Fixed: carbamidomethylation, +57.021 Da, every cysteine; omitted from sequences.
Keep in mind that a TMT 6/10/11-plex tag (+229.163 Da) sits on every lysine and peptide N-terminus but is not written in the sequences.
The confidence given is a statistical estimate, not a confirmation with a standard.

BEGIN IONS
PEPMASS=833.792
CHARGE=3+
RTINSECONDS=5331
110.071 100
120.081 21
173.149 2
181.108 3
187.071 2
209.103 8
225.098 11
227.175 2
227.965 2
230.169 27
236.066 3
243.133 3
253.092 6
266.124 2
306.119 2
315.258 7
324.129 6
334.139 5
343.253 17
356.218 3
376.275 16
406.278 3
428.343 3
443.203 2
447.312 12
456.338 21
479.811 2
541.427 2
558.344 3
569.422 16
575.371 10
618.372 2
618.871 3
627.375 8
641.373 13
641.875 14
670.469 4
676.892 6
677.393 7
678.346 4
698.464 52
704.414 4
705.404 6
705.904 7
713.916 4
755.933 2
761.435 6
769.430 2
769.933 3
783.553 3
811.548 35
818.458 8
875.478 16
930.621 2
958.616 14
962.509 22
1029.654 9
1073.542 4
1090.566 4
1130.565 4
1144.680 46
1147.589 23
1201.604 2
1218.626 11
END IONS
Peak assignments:
  110.071 imm. H
  120.081 imm. F
  181.108 internal-HA-CO
  187.071 internal-AD
  209.103 internal-HA
  225.098 internal-DH-CO
  227.175 internal-LI
  230.169 cleaved tag
  243.133 internal-IE
  253.092 internal-DH
  266.124 internal-HAG
  315.258 a1
  324.129 internal-ADH
  334.139 internal-FAD
  343.253 b1
  356.218 internal-LIE
  376.275 y1
  428.343 a2
  447.312 y2
  456.338 b2
  541.427 a3
  558.344 y3-NH3
  569.422 b3
  575.371 y3
  641.373 b9²⁺
  641.875 b9²⁺ M+1
  670.469 a4
  676.892 b10²⁺
  677.393 b10²⁺ M+1
  678.346 y12²⁺
  698.464 b4
  704.414 y4
  705.404 b11²⁺
  705.904 b11²⁺ M+1
  761.435 y5
  769.430 b12²⁺
  769.933 b12²⁺ M+1
  783.553 a5
  811.548 b5
  818.458 y6
  875.478 y7
  930.621 a6
  958.616 b6
  962.509 y8
  1029.654 b7
  1073.542 y9-NH3
  1090.566 y9
  1130.565 y10-NH3
  1144.680 b8
  1147.589 y10
  1201.604 y11-NH3
  1218.626 y11
ID: LLIEIFADHAGQSGGGEQAK
Match confidence: 99%
Not ruled out: none close
Modified residues: only the fixed ones; Elemental formula: C105[13C]8H181N27[15N]2O34; Calculated mass: 2498.3535 Da; Cleavages seen: 19 of 19; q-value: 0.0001; Observed mass: 2498.354 Da; Order not fixed by the main ion series: none

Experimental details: Sample species: Drosophila melanogaster. Experimental condition: material: embryos; time: 18-24 h after egg laying; extract: anti-HA immunoprecipitation; mixed conditions: BRWD3-HA IP and Oregon-R control IP, 3 replicates each. The proteins underwent trypsin digestion. The mass spectrometer used was Orbitrap Fusion, with HCD as the fragmentation method.